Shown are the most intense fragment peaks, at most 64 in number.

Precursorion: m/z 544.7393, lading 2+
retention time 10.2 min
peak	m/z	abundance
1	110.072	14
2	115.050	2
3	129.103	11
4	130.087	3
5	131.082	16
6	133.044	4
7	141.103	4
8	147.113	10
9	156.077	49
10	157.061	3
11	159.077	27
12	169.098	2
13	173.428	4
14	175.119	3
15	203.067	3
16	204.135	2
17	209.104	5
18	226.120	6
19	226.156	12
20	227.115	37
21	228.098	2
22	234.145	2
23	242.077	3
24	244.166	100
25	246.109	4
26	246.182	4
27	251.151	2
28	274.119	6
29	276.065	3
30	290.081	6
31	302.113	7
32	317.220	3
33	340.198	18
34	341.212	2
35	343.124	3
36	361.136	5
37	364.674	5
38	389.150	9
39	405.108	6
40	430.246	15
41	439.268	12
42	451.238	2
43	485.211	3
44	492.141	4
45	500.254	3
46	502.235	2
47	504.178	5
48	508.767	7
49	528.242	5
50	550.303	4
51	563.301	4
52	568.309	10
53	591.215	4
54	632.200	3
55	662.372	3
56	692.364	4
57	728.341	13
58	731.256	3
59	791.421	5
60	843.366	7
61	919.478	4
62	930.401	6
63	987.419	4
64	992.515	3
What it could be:
1) TGSDC(cam)EVIAH (almost certain)
PTMs: carbamidomethylation on C5
Share of listed intensity explained: 54%
Bond coverage: 9 of 9
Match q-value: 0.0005
Observed mass: 1087.464 Da
Fragment matches:
| m/z | ion |
|---|---|
| 156.077 | y1 |
| 227.115 | y2 |
| 340.198 | y3 |
| 439.268 | y4 |
| 568.309 | y5 |
| 728.341 | y6 |
| 364.674 | y6^2 |
| 843.366 | y7 |
| 930.401 | y8 |
| 987.419 | y9 |
| 159.077 | b2 |
| 246.109 | b3 |
| 361.136 | b4 |
| 209.104 | y2-H2O |
| 550.303 | y5-H2O |
| 485.211 | y9-H2O^2 |
| 228.098 | b3-H2O |
| 343.124 | b4-H2O |
| 632.200 | b6-H2O |
| 131.082 | a2 |
| 203.067 | SD internal |
| 276.065 | DC(cam) internal |
| 290.081 | C(cam)E internal |
| 389.150 | C(cam)EV internal |
| 405.108 | DC(cam)E internal |
| 492.141 | SDC(cam)E internal |
| 502.235 | C(cam)EVI internal |
| 504.178 | DC(cam)EV internal |
| 110.072 | H immonium |
| 133.044 | C(cam) immonium |

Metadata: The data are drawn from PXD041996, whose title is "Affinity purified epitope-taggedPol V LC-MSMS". The sample material stems from Arabidopsis thaliana. Proteins were subjected to digestion with trypsin. MS instrument: Q Exactive | fragmentation: HCD.